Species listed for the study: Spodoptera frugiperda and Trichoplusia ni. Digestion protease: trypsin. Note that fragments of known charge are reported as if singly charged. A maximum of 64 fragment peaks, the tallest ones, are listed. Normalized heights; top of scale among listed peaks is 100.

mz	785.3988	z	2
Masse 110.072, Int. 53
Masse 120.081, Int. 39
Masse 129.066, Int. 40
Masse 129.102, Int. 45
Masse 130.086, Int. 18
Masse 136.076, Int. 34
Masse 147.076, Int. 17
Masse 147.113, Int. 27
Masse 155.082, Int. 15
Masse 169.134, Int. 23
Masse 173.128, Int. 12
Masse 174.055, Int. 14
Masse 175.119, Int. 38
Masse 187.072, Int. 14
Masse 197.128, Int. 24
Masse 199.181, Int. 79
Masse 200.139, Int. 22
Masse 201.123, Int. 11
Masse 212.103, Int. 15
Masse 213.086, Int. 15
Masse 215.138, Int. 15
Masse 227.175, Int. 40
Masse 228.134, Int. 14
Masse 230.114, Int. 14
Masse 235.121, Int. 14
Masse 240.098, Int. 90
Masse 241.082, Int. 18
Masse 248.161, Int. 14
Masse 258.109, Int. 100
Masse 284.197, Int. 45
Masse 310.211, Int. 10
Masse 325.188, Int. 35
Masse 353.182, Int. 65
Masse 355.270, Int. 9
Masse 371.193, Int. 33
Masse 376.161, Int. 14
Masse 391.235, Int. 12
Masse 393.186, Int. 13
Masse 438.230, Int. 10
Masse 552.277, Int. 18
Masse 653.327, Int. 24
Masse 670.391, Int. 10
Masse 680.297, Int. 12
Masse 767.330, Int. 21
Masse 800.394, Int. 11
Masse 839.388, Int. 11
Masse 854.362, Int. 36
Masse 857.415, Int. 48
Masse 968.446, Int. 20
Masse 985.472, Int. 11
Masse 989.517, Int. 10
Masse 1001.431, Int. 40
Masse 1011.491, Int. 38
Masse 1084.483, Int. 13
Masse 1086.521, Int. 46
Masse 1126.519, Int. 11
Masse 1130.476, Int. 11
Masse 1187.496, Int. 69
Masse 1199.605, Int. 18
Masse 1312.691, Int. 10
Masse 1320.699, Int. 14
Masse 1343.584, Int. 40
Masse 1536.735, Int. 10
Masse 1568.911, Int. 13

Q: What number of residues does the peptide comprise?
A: Residue count: 13.

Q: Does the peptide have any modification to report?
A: Yes; oxidation to kynurenine on W11.

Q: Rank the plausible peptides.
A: EQLLTQGFTNW[Trp->Kynurenin]TK - good, 90%

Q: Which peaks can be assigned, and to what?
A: b2 (258.11), b2-H2O (240.10), b3-H2O (353.18), y7 (857.42), y9 (1086.52), y1-H2O (129.10), imm(F) (120.08), b3 (371.19), y1 (147.11), y5 (653.33), y8-NH3 (968.45), y1-NH3 (130.09), b2-NH3 (241.08), y10 (1199.61), y4 (552.28), y2 (248.16), a2 (230.11), y8 (985.47), y6 (800.39), y11 (1312.69), y3 (438.23)

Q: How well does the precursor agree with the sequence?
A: Calculated m/z: 785.3990; error: -0.3 ppm.

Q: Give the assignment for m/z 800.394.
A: m/z 800.394 is due to y6, that is, the last 6 residues (FTNWTK), charge 1+.

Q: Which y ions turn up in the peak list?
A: y1, y2, y3, y4, y5, y6, y7, y8, y9, y10 and y11.

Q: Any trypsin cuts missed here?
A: Count: 0.